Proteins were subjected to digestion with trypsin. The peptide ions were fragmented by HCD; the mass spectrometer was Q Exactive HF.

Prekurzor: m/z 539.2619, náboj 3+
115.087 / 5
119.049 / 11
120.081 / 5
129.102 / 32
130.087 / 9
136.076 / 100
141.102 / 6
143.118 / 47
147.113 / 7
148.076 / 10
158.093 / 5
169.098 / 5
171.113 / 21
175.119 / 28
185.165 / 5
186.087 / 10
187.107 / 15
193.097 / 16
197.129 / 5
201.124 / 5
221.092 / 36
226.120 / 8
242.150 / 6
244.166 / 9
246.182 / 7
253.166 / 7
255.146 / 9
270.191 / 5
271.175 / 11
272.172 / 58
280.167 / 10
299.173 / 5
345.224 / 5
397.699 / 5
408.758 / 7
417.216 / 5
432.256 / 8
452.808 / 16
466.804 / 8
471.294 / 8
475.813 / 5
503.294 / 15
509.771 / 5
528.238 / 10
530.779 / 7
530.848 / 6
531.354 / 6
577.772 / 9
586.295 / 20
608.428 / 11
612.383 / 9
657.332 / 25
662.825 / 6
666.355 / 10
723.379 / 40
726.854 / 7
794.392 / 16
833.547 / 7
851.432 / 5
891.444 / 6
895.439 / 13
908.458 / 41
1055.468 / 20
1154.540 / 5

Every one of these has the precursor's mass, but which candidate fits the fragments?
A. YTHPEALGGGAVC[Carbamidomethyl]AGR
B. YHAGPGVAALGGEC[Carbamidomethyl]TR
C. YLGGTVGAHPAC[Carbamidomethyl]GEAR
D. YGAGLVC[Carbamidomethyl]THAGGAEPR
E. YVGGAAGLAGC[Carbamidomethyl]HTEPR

The answer is D. b and y ion matches: 2 for A, 2 for B, 2 for C, 14 for D and 3 for E.

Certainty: 99%
Fragment assignments:
136.08,Imm-Y
272.17,y(2)
221.09,b(2)
175.12,y(1)
657.33,y(7)
586.30,y(6)
1055.47,y(10)
794.39,y(8)
193.10,a(2)
895.44,y(9)
186.09,int(GAG)
528.24,y(10)++
577.77,y(11)++
255.15,y(2)-NH3
726.85,y(15)++
662.83,y(13)++
242.15,int(AGL)
299.17,int(GAGL)
158.09,y(1)-NH3
1154.54,y(11)
397.70,y(8)++
Probably co-isolated: AVGQGYASGLR, 2+, precursor 539.79. Ions: b(2) 171.11, y(3) 345.22, y(4) 432.26, y(5) 503.29, y(6) 666.36, y(7) 723.38, y(8) 851.43, y(9) 908.46